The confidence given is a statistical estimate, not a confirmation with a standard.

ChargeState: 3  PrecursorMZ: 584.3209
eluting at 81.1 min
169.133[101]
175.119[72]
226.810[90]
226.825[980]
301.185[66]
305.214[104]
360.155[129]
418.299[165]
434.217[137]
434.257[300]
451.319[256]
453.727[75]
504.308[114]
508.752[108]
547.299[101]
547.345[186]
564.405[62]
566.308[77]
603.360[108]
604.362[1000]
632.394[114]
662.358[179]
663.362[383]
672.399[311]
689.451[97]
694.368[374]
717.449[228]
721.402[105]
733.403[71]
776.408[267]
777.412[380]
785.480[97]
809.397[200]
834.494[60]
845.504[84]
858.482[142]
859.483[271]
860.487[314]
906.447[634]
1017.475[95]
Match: (+304.21)-EIGLQPDFLVC(+57.02)R
Confidence: confident, 99%
Other candidates: nothing close
PTMs: a TMTpro tag on the N-terminus and carbamidomethylation on C11
Error: +0.0 ppm
Intensity explained: 45%
Protein: CTP synthase (pyrG, Q6MPP0)
Residues: 200-211
Protein's organism: Bdellovibrio bacteriovorus
Stretches of unproven order: V10-C11
Ions assigned: 175.12 [y1], 305.21 [tag ion], 360.16 [PDF internal], 434.22 [y3], 434.26 [b1], 453.73 [y7^2], 508.75 [y8-H2O^2], 547.30 [y4], 547.35 [b2], 604.36 [b3], 689.45 [a4], 694.37 [y5], 717.45 [b4], 809.40 [y6], 845.50 [b5], 906.45 [y7], 1017.48 [y8-NH3]

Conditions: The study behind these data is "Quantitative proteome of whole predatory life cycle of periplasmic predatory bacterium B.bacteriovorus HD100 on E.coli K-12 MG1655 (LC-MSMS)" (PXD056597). Sample source (organism): Bdellovibrio bacteriovorus HD100. Sample conditions: strain: HD100 and K-12 MG1655; material: cell pellet; genotype: wild type; medium: Ca/HEPES buffer. Digested with trypsin. The measurements were made on Orbitrap Fusion Lumos.